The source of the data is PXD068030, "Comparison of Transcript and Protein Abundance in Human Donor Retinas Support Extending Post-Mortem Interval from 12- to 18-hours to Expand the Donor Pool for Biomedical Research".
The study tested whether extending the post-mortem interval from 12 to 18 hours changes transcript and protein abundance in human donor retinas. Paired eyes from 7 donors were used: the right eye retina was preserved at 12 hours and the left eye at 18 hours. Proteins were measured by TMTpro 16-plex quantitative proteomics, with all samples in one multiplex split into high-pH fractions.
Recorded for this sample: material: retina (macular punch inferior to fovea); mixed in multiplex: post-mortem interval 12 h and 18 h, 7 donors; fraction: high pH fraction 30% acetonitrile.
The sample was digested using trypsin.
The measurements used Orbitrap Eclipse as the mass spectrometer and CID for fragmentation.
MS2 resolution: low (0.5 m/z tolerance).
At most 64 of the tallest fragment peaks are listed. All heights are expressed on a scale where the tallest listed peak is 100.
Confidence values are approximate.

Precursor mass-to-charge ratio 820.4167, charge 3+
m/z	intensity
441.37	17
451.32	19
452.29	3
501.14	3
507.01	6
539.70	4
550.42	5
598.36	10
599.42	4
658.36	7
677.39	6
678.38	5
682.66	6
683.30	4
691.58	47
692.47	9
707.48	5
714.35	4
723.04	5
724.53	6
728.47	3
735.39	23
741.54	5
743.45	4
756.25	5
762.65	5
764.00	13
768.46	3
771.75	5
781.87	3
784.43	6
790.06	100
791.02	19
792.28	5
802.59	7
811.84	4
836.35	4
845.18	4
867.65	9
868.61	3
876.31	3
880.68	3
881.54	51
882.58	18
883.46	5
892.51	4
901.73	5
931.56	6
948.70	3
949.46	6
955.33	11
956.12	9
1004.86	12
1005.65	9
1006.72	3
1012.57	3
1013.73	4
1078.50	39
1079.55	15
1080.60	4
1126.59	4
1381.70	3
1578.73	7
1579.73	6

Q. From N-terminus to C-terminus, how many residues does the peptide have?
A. 16 residues in total.

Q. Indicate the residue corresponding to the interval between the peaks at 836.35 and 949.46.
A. A gap of 113.11 fits leucine or isoleucine (L/I), residue mass 113.08.

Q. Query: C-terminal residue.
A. Lysine [K].

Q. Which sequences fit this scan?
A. [TMTpro]-NGDNMLEPSANMPWFK[TMTpro]
Conf.: 99%
Other candidates: n/a

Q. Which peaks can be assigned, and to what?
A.
mz,ion
441.37,y4^2
451.32,y1
452.29,y1 13C
598.36,y2
658.36,b10-H2O^2
677.39,a4
691.58,y9^2
724.53,b11^2
784.43,y3
790.06,b12^2
836.35,b5
881.54,y4
882.58,y4 13C
949.46,b6
1004.86,b15^2
1012.57,y5
1078.50,b7
1079.55,b7 13C
1126.59,y6
1381.70,y9
1578.73,b12
1579.73,b12 13C

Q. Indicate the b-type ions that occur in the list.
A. b5, b6, b7, b11, b12 and b15.